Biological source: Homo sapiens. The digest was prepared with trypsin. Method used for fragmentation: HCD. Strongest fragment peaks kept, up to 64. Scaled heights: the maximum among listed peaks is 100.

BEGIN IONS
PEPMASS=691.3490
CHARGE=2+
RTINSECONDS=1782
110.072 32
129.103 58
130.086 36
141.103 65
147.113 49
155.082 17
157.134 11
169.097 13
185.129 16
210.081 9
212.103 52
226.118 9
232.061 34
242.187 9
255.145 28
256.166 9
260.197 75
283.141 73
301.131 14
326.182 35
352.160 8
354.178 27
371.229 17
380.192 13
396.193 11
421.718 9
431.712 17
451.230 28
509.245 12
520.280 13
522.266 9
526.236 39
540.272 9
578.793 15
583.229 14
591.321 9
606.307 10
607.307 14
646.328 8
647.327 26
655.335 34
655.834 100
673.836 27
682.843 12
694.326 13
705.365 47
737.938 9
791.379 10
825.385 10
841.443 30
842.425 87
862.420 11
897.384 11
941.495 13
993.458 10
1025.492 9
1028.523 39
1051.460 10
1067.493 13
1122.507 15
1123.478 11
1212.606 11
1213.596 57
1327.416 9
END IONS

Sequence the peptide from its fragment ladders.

Precursor m/z = 691.3490, charge = 2+, neutral mass = 1380.683 Da.

We read the y series from the C-terminus, starting from water plus a proton (19.018):
y1 147.113: +128.095 = K
y2 260.197: +113.084 = L/I
y4 520.280: +260.083 = tentatively E + M, order unknown
y5 591.321: +71.041 = A
y6 705.365: +114.044 = N
y7 842.425: +137.060 = H
y8 941.495: +99.070 = V
y9 1028.523: +87.028 = S
y ion 1213.596: +185.073 = tentatively A + N, or G + Q, order unknown
Interval from the last y ion to the full peptide (MH+): 168.09 = tentatively A + P, order unknown

Reading from the N-terminal end, the b series starts at a proton (1.007):
b2 169.097: +168.090 = tentatively A + P, order unknown
b3 226.118: +57.021 = G
b4 283.141: +57.023 = G
b5 354.178: +71.037 = A
b ion 540.272: +186.094 = tentatively W, or S + V, order unknown
b ion 791.379: +251.107 = tentatively H + N, order unknown
b ion 862.420: +71.041 = A
b ion 993.458: +131.038 = M
b ion 1122.507: +129.049 = possibly E
The whole peptide (MH+ - H2O) lies 241.17 above the last b ion, matching tentatively K + L/I, order unknown

These singly charged ions give only part of the sequence: <168.090>GGASVHNAM<129.049>LK. Leu and Ile weigh the same, so both are written L.

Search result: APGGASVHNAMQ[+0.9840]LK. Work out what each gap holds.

Gap 168.090 -> AP (168.090)
Gap 129.049 -> Q[+0.9840] (129.043)
Its calculated mass is 1380.682 Da, and the precursor gives 1380.683.

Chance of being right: 0.99
Peaks accounted for: y13(2+) (655.834), y7 (842.425), y2 (260.197), b4 (283.141), a2 (141.103), y1-18 (129.103), y12 (1213.596), int. PGG (212.103), y1 (147.113), y6 (705.365), y9 (1028.523), y1-17 (130.086), a5 (326.182), imm. H (110.072), a4 (255.145), b5 (354.178), y13-17(2+) (647.327), int. PG (155.082), y3-18 (371.229), b10(2+) (431.712), y11(2+) (578.793), b12 (1122.507), y12(2+) (607.307), y8 (941.495), y4 (520.280), b2 (169.097), p-17(2+) (682.843), b9(2+) (396.193), b10 (862.420), b11 (993.458), b9 (791.379), y7-17 (825.385), b3 (226.118), y5 (591.321), b7-18 (522.266), y7(2+) (421.718), y2-18 (242.187), b7 (540.272)